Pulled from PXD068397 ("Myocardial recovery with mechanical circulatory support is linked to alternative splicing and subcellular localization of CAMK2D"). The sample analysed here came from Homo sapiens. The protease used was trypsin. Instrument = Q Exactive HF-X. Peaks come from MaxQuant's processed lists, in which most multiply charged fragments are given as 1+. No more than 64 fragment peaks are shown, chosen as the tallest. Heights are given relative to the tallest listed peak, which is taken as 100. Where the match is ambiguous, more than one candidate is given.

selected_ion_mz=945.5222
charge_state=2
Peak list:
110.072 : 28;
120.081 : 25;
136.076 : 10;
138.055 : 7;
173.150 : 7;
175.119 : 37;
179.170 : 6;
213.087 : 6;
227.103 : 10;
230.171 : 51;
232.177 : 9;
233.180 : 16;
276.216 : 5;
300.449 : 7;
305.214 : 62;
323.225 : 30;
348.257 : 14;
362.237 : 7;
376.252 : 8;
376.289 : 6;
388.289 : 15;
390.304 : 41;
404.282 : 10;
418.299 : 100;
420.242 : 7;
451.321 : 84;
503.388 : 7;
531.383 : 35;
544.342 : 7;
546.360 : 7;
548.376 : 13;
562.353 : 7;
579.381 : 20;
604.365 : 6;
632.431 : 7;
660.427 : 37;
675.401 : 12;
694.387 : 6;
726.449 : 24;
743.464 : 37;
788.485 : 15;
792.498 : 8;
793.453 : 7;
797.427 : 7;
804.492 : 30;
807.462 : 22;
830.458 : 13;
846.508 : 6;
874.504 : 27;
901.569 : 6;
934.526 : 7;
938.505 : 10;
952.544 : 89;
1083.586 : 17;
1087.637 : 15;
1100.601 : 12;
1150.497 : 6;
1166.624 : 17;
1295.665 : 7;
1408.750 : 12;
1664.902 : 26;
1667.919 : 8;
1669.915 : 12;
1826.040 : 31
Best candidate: (+304.21)-IIEM(+15.99)MPEFQK(+304.21) - 99%
PTMs: a TMTpro tag on the N-terminus, oxidation on M4 and a TMTpro tag on K10; Molecular formula: C73[13C]14H142N14[15N]4O23S2; Monoisotopic mass: 1889.0288 Da; Precursor error: +0.6 ppm; Share of listed intensity explained: 58%; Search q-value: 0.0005; Taxon: Homo sapiens; Neutral mass: 1889.030 Da; Stretches of unproven order: P6-E7
Interpreted peaks:
- 120.08: imm F
- 227.10: int. PE
- 305.21: tag ion
- 390.30: a1
- 418.30: b1
- 451.32: y1
- 503.39: a2
- 531.38: b2
- 562.35: y2-NH3
- 579.38: y2
- 632.43: a3
- 660.43: b3
- 726.45: y3
- 743.46: b4-CH4SO
- 807.46: b4
- 874.50: b5-CH4SO
- 934.53: y5-H2O
- 938.51: b5
- 952.54: y5
- 1083.59: y6
- 1100.60: b7-CH4SO
- 1166.62: y7-CH4SO
- 1295.67: y8-CH4SO
- 1408.75: y9-CH4SO